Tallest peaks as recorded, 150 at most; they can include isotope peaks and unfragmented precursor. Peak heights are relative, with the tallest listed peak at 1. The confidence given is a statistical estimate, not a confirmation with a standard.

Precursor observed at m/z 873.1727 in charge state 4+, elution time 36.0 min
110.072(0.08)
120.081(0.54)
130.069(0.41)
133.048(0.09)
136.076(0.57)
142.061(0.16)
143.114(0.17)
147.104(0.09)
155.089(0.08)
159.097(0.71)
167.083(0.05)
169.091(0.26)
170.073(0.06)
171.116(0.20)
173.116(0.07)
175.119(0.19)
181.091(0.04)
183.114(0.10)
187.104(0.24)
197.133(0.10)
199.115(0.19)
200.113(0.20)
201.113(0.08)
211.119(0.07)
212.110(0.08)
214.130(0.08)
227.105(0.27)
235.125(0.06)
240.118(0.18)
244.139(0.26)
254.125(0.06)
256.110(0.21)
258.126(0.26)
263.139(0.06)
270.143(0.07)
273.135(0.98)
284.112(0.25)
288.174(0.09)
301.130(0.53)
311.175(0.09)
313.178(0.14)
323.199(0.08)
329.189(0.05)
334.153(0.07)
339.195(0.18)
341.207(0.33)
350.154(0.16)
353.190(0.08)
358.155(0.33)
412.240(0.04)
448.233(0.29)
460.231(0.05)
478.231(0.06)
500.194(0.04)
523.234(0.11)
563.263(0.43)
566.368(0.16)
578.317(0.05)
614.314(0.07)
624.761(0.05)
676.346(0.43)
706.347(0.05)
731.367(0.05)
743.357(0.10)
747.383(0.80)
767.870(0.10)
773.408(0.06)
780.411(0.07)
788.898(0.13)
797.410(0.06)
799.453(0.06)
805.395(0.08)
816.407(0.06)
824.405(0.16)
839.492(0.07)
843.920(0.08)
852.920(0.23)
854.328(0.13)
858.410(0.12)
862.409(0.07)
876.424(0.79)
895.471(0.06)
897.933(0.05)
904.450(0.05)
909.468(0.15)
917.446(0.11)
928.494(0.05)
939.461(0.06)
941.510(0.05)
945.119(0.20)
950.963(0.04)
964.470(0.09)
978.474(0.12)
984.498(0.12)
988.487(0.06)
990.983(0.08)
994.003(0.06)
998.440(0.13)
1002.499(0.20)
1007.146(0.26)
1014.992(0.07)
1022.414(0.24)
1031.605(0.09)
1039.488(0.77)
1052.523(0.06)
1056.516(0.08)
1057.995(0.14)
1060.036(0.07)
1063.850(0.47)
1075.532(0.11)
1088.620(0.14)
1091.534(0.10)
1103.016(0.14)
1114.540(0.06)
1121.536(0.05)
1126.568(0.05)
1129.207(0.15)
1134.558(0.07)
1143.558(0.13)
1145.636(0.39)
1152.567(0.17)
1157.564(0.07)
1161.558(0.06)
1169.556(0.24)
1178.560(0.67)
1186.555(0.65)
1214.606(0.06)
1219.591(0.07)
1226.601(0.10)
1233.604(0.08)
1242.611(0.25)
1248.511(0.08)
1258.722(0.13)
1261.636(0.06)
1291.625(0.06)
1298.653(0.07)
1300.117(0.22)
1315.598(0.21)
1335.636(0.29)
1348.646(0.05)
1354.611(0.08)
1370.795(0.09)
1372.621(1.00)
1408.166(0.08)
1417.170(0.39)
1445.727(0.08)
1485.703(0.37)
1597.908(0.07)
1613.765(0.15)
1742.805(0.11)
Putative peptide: NWGLSVYADKPETTK[Carbamidomethyl]EQLGEFYEALDC[Carbamidomethyl]LR
How sure: leaning
Next best: NWGLSVYADKPETTKE[Carbamidomethyl]QLGEFYEALDC[Carbamidomethyl]LR, doubtful
Taxon: Homo sapiens | Observed mass: 3488.662 Da
Identified fragments for the leading candidate: 120.081 F immonium; 136.076 Y immonium; 175.119 y1; 263.139 int VY; 273.135 a2; 301.130 b2; 358.155 b3; 448.233 y3; 478.231 int YADK; 563.263 y4; 614.314 int PETTK[Carbamidomethyl]; 676.346 y5; 743.357 y12²⁺; 747.383 y6; 858.410 y7-H2O; 876.424 y7; 945.119 y23³⁺; 964.470 y15²⁺; 1007.146 y25³⁺; 1014.992 y16²⁺; 1039.488 y8; 1056.516 y17-H2O²⁺; 1063.850 y27³⁺; 1134.558 b10; 1143.558 b20-H2O²⁺; 1152.567 b20²⁺; 1169.556 y19-H2O²⁺; 1178.560 y19²⁺; 1186.555 y9; 1233.604 y20-H2O²⁺; 1242.611 y20²⁺; 1300.117 y21²⁺; 1315.598 y10; 1335.636 y22²⁺; 1354.611 y11-H2O; 1372.621 y11; 1408.166 y23-H2O²⁺; 1417.170 y23²⁺; 1485.703 y12; 1613.765 y13; 1742.805 y14

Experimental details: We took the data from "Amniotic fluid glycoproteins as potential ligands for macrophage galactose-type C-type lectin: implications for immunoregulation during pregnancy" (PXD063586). The sample was taken from Homo sapiens. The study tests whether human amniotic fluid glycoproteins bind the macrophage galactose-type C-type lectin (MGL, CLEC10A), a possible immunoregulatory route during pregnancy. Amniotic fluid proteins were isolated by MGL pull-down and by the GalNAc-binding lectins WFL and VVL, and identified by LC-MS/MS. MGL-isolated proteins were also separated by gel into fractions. Sample conditions: material: amniotic fluid. The peptides come from proteins digested with trypsin. Data acquired on Orbitrap Exploris 480.